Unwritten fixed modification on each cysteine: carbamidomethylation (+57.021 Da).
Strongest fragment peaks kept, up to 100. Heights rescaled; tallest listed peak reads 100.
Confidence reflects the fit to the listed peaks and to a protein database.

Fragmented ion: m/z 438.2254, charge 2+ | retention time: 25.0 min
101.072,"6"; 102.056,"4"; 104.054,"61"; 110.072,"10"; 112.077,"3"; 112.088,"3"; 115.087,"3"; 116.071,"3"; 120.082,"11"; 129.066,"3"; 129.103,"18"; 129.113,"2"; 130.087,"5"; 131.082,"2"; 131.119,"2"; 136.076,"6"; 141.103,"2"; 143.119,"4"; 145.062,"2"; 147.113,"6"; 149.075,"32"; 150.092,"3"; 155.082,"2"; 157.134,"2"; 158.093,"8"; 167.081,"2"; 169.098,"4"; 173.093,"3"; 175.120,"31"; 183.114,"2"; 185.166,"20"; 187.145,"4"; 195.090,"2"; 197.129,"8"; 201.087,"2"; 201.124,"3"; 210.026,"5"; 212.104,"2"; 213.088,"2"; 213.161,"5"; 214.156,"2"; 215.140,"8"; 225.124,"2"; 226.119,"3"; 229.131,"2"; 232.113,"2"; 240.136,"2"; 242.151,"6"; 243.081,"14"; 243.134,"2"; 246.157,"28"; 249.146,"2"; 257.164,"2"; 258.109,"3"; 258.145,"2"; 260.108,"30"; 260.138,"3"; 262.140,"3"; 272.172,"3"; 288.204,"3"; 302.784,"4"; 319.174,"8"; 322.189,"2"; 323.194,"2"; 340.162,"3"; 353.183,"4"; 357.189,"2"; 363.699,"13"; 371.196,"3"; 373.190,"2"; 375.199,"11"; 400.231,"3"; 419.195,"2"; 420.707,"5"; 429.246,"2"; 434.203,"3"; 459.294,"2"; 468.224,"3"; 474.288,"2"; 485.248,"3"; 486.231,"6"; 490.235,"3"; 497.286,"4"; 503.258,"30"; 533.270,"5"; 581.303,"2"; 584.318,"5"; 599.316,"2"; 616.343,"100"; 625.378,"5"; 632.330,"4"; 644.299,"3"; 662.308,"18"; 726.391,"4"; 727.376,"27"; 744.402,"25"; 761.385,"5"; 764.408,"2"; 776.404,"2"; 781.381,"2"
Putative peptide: MQLQEAR (99%)
Formula: C35H62N12O12S | Theoretical neutral mass: 874.4331 Da | Mass error: +3.6 ppm | Share of listed intensity explained: 58% | Bond coverage: 6 of 6 | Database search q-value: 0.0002 | Stretches of unproven order: none
Assignments:
101.072	immonium Q
102.056	immonium E
104.054	immonium M
112.088	immonium R-NH3
129.113	immonium R
158.093	y(1)-NH3
173.093	EA-CO internal
175.120	y(1)
201.087	EA internal
214.156	QL-CO internal
229.131	y(2)-NH3
232.113	a(2)
242.151	QL internal
243.081	b(2)-NH3
246.157	y(2)
258.109	QE internal
260.108	b(2)
353.183	LQE-H2O internal
357.189	y(3)-H2O
363.699	y(6)-H2O²⁺
371.196	LQE internal
373.190	b(3)
375.199	y(3)
485.248	y(4)-H2O
486.231	y(4)-NH3
503.258	y(4)
599.316	y(5)-NH3
616.343	y(5)
726.391	y(6)-H2O
727.376	y(6)-NH3
744.402	y(6)

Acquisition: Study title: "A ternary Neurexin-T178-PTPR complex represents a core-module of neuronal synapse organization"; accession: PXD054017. Species listed for the study: Mus musculus and Rattus norvegicus. Peptides were generated by digestion with trypsin. Fragmentation = HCD.